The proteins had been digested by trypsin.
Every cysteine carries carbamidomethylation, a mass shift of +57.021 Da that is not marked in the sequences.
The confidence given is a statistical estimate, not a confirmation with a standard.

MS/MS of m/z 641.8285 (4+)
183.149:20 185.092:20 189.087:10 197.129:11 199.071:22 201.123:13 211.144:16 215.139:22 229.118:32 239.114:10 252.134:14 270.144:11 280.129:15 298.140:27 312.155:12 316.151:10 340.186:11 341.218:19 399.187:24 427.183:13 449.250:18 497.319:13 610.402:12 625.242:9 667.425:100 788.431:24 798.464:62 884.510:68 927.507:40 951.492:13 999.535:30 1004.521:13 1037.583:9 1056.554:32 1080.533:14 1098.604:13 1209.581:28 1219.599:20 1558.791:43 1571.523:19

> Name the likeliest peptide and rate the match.
* ESVELPLTHPELYEEMGIRPPK | 0.90

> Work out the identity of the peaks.
183.149 (LP-CO internal); 189.087 (a(2)); 197.129 (LT-H2O internal); 199.071 (b(2)-H2O); 201.123 (VE-CO internal); 211.144 (LP internal); 215.139 (LT internal); 229.118 (VE internal); 239.114 (TH internal); 298.140 (b(3)-H2O); 316.151 (b(3)); 340.186 (ELP internal); 341.218 (y(3)); 427.183 (b(4)-H2O); 449.250 (PLTH internal); 497.319 (y(4)); 610.402 (y(5)); 667.425 (y(6)); 798.464 (y(7)); 927.507 (y(8)); 1056.554 (y(9)); 1558.791 (y(13))
Likely co-fragmented peptide: SPVDPIEDLGLK, charge 2, m/z 641.85; its peaks: 185.092 (b(2)); 399.187 (b(4)); 884.510 (y(8)); 999.535 (y(9)); 1098.604 (y(10))